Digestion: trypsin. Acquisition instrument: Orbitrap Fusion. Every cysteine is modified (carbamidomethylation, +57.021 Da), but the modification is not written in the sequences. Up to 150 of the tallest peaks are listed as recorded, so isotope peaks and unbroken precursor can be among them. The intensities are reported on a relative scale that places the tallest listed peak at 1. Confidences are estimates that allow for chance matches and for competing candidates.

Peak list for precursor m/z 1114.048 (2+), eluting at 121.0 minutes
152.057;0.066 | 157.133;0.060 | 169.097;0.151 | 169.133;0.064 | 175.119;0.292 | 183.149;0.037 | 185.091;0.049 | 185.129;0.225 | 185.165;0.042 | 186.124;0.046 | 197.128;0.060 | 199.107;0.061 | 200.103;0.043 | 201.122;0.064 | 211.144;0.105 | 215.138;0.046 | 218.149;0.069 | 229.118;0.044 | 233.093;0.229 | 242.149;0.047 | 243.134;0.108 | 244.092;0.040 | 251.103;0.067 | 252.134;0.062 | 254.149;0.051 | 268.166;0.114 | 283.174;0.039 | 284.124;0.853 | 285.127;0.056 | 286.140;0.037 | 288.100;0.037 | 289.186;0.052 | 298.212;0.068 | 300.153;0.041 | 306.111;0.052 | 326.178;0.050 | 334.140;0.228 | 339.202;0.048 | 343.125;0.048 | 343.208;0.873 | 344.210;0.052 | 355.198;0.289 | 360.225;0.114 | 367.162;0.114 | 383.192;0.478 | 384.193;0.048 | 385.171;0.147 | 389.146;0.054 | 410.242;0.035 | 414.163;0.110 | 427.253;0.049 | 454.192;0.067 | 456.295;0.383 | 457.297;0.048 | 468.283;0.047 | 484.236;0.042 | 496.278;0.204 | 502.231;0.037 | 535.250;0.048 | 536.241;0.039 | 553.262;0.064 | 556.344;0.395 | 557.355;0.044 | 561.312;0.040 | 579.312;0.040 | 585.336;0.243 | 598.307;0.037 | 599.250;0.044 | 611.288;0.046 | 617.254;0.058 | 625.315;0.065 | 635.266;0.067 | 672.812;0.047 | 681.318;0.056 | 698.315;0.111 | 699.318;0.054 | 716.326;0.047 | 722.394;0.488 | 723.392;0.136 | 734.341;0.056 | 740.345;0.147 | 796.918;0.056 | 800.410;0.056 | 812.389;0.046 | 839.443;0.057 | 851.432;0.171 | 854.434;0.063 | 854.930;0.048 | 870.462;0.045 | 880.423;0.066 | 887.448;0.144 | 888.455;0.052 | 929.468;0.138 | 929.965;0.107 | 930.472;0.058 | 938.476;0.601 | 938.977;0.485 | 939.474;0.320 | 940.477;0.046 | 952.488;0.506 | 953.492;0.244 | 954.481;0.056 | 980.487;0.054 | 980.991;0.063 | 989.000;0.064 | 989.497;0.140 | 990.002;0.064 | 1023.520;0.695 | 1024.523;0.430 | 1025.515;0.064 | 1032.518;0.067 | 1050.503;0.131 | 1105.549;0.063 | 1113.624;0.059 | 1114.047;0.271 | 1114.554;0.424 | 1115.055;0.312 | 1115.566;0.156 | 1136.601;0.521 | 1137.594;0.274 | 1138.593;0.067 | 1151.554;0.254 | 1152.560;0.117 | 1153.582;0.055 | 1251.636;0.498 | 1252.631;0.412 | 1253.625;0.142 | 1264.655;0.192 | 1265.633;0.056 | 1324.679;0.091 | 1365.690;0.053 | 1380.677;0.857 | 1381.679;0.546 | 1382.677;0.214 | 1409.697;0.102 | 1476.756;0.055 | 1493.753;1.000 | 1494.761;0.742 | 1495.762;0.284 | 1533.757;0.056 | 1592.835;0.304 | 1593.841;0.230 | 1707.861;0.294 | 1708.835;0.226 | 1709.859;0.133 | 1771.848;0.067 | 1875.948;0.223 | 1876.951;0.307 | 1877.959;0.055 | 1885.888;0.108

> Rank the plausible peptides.
YSTPADVLEDLATEHELPAR
Match confidence: very strong

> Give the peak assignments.
y1 at 175.12, y3 at 343.21, y4 at 456.30, y5 at 585.34, y6 at 722.39, y7 at 851.43, y8 at 952.49, y9 at 1023.52, y10 at 1136.60, y11 at 1251.64, y12 at 1380.68, y13 at 1493.75, y14 at 1592.84, y14^2+ at 796.92, y15 at 1707.86, y15^2+ at 854.43, y17 at 1875.95, y17^2+ at 938.48, y18^2+ at 989.00, y19^2+ at 1032.52, b2 at 251.10, b6 at 635.27, b7 at 734.34, y3-NH3 at 326.18, y17-H2O^2+ at 929.47, y18-NH3^2+ at 980.49, b2-H2O at 233.09, b3-H2O at 334.14, b5-H2O at 502.23, b6-H2O at 617.25, b7-H2O at 716.33, precursor-NH3^2+ at 1105.55, precursor^2+ at 1114.05, internal LA-CO at 157.13, internal PA at 169.10, internal LP-CO at 183.15, internal LA at 185.13, internal TP at 199.11, internal DL-CO at 201.12, internal LP at 211.14, internal LE-CO at 215.14, internal DL at 229.12, internal LE at 243.13, internal PAD at 284.12, internal STP at 286.14, internal DLA at 300.15, internal PADV at 383.19, internal TPAD at 385.17, internal PADVL at 496.28, internal PADVLE at 625.32, internal PAD iso1 at 285.13, y3 iso1 at 344.21, internal PADV iso1 at 384.19, y4 iso1 at 457.30, y6 iso1 at 723.39, y15^2+ iso1 at 854.93, y17-H2O^2+ iso1 at 929.97, y17-H2O^2+ iso2 at 930.47, y17^2+ iso1 at 938.98, y17^2+ iso2 at 939.47, y8 iso1 at 953.49, y18-NH3^2+ iso1 at 980.99, y18^2+ iso1 at 989.50, y18^2+ iso2 at 990.00, y9 iso1 at 1024.52, precursor^2+ iso1 at 1114.55, precursor^2+ iso2 at 1115.06, y11 iso1 at 1252.63, y11 iso2 at 1253.63, y12 iso1 at 1381.68, y12 iso2 at 1382.68, y13 iso1 at 1494.76, y13 iso2 at 1495.76, y14 iso1 at 1593.84, y17 iso1 at 1876.95, y17 iso2 at 1877.96